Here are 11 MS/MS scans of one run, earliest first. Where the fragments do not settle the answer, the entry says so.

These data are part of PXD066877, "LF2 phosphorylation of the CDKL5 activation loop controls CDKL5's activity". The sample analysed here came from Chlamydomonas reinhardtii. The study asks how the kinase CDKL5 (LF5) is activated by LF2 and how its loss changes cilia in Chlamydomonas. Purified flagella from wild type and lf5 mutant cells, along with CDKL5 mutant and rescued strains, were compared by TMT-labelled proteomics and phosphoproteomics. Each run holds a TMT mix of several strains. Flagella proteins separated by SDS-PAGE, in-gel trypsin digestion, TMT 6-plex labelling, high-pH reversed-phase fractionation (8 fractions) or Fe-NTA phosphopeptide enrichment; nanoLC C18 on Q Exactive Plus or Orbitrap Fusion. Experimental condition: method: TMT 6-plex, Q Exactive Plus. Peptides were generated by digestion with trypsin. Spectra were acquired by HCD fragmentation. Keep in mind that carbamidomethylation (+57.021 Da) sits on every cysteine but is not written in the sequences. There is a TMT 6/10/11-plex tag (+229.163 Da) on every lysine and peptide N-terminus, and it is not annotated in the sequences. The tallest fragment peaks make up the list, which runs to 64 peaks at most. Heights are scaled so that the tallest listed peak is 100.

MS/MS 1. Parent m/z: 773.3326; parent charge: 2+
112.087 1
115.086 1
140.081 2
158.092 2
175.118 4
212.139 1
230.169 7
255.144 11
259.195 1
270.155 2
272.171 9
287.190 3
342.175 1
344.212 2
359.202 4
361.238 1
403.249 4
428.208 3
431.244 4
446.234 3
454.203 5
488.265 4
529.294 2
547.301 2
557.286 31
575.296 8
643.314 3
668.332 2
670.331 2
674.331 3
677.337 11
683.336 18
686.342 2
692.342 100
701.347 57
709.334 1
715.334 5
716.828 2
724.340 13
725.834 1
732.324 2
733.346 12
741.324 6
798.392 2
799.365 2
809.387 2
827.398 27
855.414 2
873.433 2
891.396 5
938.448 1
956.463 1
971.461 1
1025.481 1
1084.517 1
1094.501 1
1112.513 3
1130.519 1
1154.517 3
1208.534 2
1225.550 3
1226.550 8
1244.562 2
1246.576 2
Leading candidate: GGSGS(ph)PSGGM(ox)SSPR, good; else GGSGSPS(ph)GGM(ox)SSPR, speculative
Modifications: phosphorylation on S5 and oxidation on M10
Calculated mass: 1544.6493 Da
Matched intensity: 34%
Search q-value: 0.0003
Residues whose order the peaks leave open: P6-M10
Peak labels, taking the likeliest candidate: 112.087 immonium R-NH3, 158.092 y1-NH3, 175.118 y1, 230.169 tag ion, 255.144 y2-NH3, 259.195 a1, 272.171 y2, 287.190 b1, 342.175 y3-NH3, 344.212 b2, 359.202 y3, 403.249 a3, 431.244 b3, 446.234 y4, 488.265 b4, 557.286 b5-H3PO4, 643.314 y7-CH4SO, 724.340 prec-H3PO4++, 741.324 prec-CH4SO++, 798.392 b8-H3PO4, 827.398 y9-CH4SO, 855.414 b9-H3PO4, 891.396 y9

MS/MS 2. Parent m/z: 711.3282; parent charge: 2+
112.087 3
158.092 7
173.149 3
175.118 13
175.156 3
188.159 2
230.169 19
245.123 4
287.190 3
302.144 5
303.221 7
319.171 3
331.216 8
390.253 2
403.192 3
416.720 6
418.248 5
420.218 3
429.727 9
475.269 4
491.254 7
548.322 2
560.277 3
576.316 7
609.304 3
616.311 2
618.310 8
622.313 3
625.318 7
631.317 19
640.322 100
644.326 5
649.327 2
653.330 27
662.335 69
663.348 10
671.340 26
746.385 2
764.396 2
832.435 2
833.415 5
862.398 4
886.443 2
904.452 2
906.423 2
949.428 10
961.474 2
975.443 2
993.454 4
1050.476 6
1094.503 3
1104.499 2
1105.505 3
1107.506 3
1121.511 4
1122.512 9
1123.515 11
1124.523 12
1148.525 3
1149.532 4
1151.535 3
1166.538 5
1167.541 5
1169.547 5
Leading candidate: TSGTSTS(ph)ATGSR, firm
Modifications: phosphorylation on S7
Calculated mass: 1420.6398 Da
Matched intensity: 38%
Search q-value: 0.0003
Residues whose order the peaks leave open: G10-S11
Peak labels: 112.087 immonium R-NH3, 158.092 y1-NH3, 175.118 y1, 230.169 tag ion, 245.123 y2-NH3, 302.144 y3-NH3, 303.221 a1, 319.171 y3, 331.216 b1, 390.253 a2, 403.192 y4-NH3, 418.248 b2, 420.218 y4, 475.269 b3, 491.254 y5, 548.322 a4, 560.277 y6-H3PO4, 576.316 b4, 662.335 prec-H3PO4++, 663.348 b5, 746.385 b6-H2O, 764.396 b6, 833.415 b7-H3PO4, 904.452 b8-H3PO4, 906.423 y10-H3PO4, 993.454 y11-H3PO4

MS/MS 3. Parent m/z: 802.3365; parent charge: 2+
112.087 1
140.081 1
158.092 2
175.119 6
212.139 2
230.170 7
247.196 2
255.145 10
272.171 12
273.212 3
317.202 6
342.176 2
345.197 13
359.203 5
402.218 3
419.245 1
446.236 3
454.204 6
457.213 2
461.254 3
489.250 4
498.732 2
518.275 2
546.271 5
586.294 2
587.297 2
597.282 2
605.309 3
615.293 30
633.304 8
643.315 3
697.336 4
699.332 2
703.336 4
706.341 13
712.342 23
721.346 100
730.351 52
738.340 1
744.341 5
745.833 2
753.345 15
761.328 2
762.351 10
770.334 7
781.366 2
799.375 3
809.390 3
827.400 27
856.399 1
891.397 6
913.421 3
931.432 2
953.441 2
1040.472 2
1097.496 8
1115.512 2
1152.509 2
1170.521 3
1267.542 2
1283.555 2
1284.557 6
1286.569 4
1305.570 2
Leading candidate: DGSGS(ph)PSGGM(ox)SSPR, good; else DGSGSPS(ph)GGM(ox)SSPR, speculative
Modifications: phosphorylation on S5 and oxidation on M10
Calculated mass: 1602.6548 Da
Matched intensity: 54%
Residues whose order the peaks leave open: P6-M10
Peak labels, taking the likeliest candidate: 112.087 immonium R-NH3, 158.092 y1-NH3, 175.119 y1, 230.170 tag ion, 255.145 y2-NH3, 272.171 y2, 317.202 a1, 342.176 y3-NH3, 345.197 b1, 359.203 y3, 402.218 b2, 446.236 y4, 461.254 a3, 489.250 b3, 518.275 a4, 546.271 b4, 586.294 y6-CH4SO, 615.293 b5-H3PO4, 643.315 y7-CH4SO, 712.342 b6-H3PO4, 730.351 y8-CH4SO, 753.345 prec-H3PO4++, 770.334 prec-CH4SO++, 799.375 b7-H3PO4, 827.400 y9-CH4SO, 856.399 b8-H3PO4, 891.397 y9, 913.421 b9-H3PO4

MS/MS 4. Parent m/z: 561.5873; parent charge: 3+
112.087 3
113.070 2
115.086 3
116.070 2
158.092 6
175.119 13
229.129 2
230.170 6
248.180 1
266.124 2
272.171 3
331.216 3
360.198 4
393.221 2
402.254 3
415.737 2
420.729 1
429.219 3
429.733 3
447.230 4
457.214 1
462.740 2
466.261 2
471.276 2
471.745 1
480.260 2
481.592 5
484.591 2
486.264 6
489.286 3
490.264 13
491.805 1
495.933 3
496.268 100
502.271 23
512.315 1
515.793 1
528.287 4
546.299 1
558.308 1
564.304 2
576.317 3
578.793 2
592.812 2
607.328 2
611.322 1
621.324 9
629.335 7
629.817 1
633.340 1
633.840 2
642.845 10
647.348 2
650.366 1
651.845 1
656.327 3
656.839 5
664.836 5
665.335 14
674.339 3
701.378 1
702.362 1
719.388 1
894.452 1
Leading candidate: TASSGS(ph)RT(ph)VSGGAR, fair; else TASSGS(ph)RTVS(ph)GGAR, speculative
Peak labels, taking the likeliest candidate: 112.087 immonium R-NH3, 158.092 y1-NH3, 175.119 y1, 229.129 y2-NH3, 230.170 tag ion, 331.216 b1, 360.198 y4, 393.221 y8-H3PO4++, 402.254 b2, 429.219 y5-H2O, 429.733 b7-H3PO4++, 447.230 y5, 471.276 b3-H2O, 489.286 b3, 528.287 y6-H2O, 546.299 y6, 558.308 b4-H2O, 576.317 b4, 629.335 y7-H3PO4, 633.340 b5, 702.362 b6-H3PO4

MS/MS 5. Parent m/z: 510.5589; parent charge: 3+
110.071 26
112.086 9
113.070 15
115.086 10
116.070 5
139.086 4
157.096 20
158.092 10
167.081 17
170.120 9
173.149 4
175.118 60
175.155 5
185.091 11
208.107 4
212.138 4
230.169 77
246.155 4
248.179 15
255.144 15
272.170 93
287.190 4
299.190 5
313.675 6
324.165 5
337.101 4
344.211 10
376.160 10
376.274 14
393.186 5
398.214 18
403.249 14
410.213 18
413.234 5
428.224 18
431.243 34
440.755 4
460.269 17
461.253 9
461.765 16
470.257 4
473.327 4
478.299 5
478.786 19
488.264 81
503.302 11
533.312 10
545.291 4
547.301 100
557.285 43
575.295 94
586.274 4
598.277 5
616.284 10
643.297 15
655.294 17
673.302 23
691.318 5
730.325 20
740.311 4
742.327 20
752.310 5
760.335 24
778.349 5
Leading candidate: GGSGSPSGGMSS(ph)PR, good; else GGSGSPSGGMS(ph)SPR, speculative
Modifications: phosphorylation on S12
Calculated mass: 1528.6544 Da
Matched intensity: 68%
Residues whose order the peaks leave open: P6-S12
Peak labels, taking the likeliest candidate: 112.086 immonium R-NH3, 157.096 internal SP-CO, 158.092 y1-NH3, 167.081 internal SP-H2O, 175.118 y1, 185.091 internal SP, 230.169 tag ion, 255.144 y2-NH3, 272.170 y2, 287.190 b1, 344.211 b2, 403.249 a3, 413.234 b3-H2O, 428.224 y4-H3PO4, 431.243 b3, 460.269 a4, 470.257 b4-H2O, 488.264 b4, 547.301 a5, 557.285 b5-H2O, 575.295 b5, 616.284 y6-H3PO4, 673.302 y7-H3PO4, 760.335 y8-H3PO4

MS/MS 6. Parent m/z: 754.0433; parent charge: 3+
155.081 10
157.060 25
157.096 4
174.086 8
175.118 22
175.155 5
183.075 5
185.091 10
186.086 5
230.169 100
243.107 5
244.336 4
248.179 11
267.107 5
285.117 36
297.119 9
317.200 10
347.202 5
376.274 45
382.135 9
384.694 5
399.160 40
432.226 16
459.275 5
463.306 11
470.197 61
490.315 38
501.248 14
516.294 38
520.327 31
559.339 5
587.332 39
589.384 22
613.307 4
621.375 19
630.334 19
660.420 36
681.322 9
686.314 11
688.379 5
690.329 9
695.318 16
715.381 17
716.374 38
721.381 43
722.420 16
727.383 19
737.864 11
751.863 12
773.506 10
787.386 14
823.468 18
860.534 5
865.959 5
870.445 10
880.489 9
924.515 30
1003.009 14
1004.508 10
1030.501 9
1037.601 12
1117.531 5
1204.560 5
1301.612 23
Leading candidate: SAAGAEATAPSSSGQQPWATR, firm
Modifications: only the fixed ones
Calculated mass: 2259.1083 Da
Matched intensity: 30%
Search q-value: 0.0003
Residues whose order the peaks leave open: A7-A9, S13-Q16, P17-W18, A19-T20
Peak labels: 175.118 y1, 230.169 tag ion, 317.200 b1, 347.202 y3, 459.275 b3, 516.294 b4, 559.339 a5, 587.332 b5, 613.307 y5-NH3, 630.334 y5, 688.379 a6, 716.374 b6, 870.445 b8-H2O, 1030.501 y9, 1117.531 y10, 1204.560 y11, 1301.612 y12

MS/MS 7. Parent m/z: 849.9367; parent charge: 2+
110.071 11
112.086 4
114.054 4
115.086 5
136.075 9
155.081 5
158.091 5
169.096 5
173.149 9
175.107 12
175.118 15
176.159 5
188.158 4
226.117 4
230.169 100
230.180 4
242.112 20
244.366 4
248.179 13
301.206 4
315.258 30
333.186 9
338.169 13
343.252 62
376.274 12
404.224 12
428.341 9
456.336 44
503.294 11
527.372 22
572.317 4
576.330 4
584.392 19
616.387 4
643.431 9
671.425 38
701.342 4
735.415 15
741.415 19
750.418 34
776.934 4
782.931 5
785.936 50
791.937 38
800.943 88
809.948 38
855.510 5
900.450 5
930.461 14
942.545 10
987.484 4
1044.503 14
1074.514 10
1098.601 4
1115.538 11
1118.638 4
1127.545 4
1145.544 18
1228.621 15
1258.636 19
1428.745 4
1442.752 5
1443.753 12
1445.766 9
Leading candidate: LLAGSPSSSS(ph)VAGRT, good; else LLAGSPSSS(ph)SVAGRT, speculative
Modifications: phosphorylation on S10
Calculated mass: 1697.8552 Da
Matched intensity: 58%
Residues whose order the peaks leave open: P6-S7, S9-S10, G13-T15
Peak labels, taking the likeliest candidate: 112.086 immonium R-NH3, 230.169 tag ion, 242.112 internal GSP, 315.258 a1, 333.186 y3, 343.252 b1, 404.224 y4, 428.341 a2, 456.336 b2, 503.294 y5, 527.372 b3, 572.317 y6-H3PO4, 584.392 b4, 643.431 a5, 671.425 b5, 741.415 b14-H3PO4++, 800.943 prec-H3PO4++, 855.510 b7, 930.461 y10-H3PO4, 942.545 b8, 1074.514 y12-H3PO4, 1098.601 b10-H3PO4, 1145.544 y13-H3PO4, 1258.636 y14-H3PO4

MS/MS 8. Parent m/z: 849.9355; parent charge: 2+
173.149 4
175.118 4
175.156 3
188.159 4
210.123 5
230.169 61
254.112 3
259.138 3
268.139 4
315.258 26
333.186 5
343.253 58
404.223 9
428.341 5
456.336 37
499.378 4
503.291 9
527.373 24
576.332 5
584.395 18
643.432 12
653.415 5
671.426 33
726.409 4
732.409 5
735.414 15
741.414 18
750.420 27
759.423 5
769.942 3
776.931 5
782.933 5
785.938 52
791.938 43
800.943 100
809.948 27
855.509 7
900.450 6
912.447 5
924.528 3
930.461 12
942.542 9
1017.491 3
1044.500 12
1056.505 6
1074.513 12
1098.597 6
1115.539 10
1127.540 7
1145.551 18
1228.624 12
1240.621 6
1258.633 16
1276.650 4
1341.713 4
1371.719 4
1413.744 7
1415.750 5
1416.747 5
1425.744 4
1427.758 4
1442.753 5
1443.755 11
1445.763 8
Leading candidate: LLAGSPSSSS(ph)VAGRT, fair; else LLAGSPSSS(ph)SVAGRT, speculative
Peak labels, taking the likeliest candidate: 230.169 tag ion, 259.138 y2-NH3, 315.258 a1, 333.186 y3, 343.253 b1, 404.223 y4, 428.341 a2, 456.336 b2, 499.378 a3, 503.291 y5, 527.373 b3, 584.395 b4, 643.432 a5, 653.415 b5-H2O, 671.426 b5, 741.414 b14-H3PO4++, 800.943 prec-H3PO4++, 855.509 b7, 924.528 b8-H2O, 930.461 y10-H3PO4, 942.542 b8, 1017.491 y11-H3PO4, 1074.513 y12-H3PO4, 1098.597 b10-H3PO4, 1145.551 y13-H3PO4, 1258.633 y14-H3PO4

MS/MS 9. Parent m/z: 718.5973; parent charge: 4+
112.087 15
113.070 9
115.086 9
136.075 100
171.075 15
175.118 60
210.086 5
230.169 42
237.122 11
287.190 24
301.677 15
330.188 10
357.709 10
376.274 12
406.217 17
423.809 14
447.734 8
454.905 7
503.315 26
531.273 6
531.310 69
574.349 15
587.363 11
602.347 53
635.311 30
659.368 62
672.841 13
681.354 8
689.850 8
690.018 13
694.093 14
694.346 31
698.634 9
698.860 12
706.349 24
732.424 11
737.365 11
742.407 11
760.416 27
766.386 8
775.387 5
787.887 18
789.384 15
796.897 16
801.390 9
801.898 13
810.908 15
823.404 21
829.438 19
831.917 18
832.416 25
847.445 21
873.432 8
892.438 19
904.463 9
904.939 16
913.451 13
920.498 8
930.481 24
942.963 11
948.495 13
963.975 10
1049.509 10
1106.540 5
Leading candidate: GPFAGTSTYATEYRPRT(ph)APAYER, good
Modifications: phosphorylation on T17
Calculated mass: 2870.3592 Da
Matched intensity: 66%
Residues whose order the peaks leave open: P2-F3, Y9-T17, P19-E22
Peak labels: 112.087 immonium R-NH3, 136.075 immonium Y, 175.118 y1, 230.169 tag ion, 287.190 b1, 503.315 a3, 531.310 b3, 574.349 a4, 602.347 b4, 635.311 y5, 659.368 b5, 681.354 y11-H3PO4++, 694.093 prec-H3PO4++++, 694.346 prec-H3PO4++++ M+1, 706.349 y6, 732.424 a6, 742.407 b6-H2O, 760.416 b6, 789.384 y7-H3PO4, 829.438 b7-H2O, 831.917 y14-H3PO4++, 832.416 y14-H3PO4++ M+1, 847.445 b7, 913.451 y15-H3PO4++, 920.498 a8, 930.481 b8-H2O, 948.495 b8, 963.975 y16-H3PO4++

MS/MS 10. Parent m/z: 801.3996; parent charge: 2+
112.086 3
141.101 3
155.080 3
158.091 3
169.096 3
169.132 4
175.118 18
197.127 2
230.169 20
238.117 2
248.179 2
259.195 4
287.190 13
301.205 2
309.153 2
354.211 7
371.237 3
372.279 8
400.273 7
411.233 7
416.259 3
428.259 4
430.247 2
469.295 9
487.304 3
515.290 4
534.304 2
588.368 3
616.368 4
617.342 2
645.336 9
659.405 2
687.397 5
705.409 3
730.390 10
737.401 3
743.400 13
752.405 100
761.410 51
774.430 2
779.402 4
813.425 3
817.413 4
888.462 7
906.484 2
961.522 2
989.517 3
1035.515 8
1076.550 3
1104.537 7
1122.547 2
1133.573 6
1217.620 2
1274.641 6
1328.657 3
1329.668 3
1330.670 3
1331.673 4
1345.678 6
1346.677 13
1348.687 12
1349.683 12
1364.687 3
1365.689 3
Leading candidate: GLS(ph)FASNTSGPVR, firm
Modifications: phosphorylation on S3
Calculated mass: 1600.7813 Da
Matched intensity: 56%
Residues whose order the peaks leave open: F4-A5, S6-T8, P11-V12
Peak labels: 112.086 immonium R-NH3, 155.080 internal GP, 158.091 y1-NH3, 169.132 internal PV-CO, 175.118 y1, 197.127 internal PV, 230.169 tag ion, 259.195 a1, 287.190 b1, 354.211 y3-NH3, 371.237 y3, 372.279 a2, 400.273 b2, 411.233 y4-NH3, 428.259 y4, 469.295 b3-H3PO4, 515.290 y5, 616.368 b4-H3PO4, 687.397 b5-H3PO4, 752.405 prec-H3PO4++, 774.430 b6-H3PO4, 817.413 y8, 989.517 b8-H3PO4, 1035.515 y10, 1076.550 b9-H3PO4, 1104.537 y11-H3PO4, 1133.573 b10-H3PO4, 1217.620 y12-H3PO4

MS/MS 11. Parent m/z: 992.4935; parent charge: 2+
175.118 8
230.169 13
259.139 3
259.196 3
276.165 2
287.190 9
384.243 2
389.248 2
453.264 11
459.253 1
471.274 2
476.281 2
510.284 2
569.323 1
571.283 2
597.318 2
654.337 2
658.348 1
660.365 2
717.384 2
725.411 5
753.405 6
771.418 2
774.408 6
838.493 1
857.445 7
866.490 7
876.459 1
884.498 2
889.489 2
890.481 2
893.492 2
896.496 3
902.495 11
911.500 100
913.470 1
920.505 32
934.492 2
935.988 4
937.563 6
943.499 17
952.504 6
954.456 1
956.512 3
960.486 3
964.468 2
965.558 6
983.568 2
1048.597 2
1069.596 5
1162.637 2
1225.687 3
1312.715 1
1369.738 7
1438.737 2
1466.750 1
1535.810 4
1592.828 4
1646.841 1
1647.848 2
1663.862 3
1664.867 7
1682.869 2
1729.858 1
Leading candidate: GPSGS(ph)GVLVM(ox)GGPSSLTR, fair; else GPS(ph)GSGVLVM(ox)GGPSSLTR, speculative
Peak labels, taking the likeliest candidate: 175.118 y1, 230.169 tag ion, 259.139 y2-NH3, 259.196 a1, 276.165 y2, 287.190 b1, 384.243 b2, 389.248 y3, 453.264 b3-H2O, 459.253 y4-NH3, 471.274 b3, 476.281 y4, 510.284 b4-H2O, 597.318 b5-H3PO4, 654.337 b6-H3PO4, 660.365 y6, 717.384 y7, 753.405 b7-H3PO4, 774.408 y8, 857.445 y9-CH4SO, 866.490 b8-H3PO4, 943.499 prec-H3PO4++, 956.512 y10-CH4SO, 960.486 prec-CH4SO++, 964.468 b8, 965.558 b9-H3PO4, 1069.596 y11-CH4SO, 1225.687 y13-CH4SO